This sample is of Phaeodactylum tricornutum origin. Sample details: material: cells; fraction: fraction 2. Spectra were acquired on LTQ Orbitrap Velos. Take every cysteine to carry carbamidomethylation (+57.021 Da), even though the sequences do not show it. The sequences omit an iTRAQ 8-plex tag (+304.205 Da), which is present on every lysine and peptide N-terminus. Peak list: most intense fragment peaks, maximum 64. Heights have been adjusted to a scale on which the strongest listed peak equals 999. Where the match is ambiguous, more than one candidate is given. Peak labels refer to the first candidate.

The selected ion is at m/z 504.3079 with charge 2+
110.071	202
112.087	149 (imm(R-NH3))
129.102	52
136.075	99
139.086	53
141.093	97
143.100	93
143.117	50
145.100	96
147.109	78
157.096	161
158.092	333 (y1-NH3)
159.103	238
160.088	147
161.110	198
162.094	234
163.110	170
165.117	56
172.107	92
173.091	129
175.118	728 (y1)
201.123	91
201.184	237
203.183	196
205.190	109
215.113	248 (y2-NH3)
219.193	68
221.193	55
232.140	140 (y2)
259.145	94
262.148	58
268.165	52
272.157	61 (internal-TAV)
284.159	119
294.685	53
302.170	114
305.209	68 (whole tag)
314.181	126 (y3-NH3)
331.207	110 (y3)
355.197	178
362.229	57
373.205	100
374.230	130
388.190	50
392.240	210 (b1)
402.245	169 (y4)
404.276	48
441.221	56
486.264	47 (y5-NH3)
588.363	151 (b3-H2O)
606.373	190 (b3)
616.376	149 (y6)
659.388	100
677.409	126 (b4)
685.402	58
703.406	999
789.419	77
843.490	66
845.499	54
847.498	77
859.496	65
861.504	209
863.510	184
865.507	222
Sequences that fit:
1) SLTAVGR 0.99
Molecular formula: C36[13C]7H78N13[15N]O13; Theoretical neutral mass: 1006.6078 Da; Precursor mass error: -6.5 ppm; Bonds covered: 5 of 6; Precursor neutral mass: 1006.601 Da; Residues the ladder does not order: L2-T3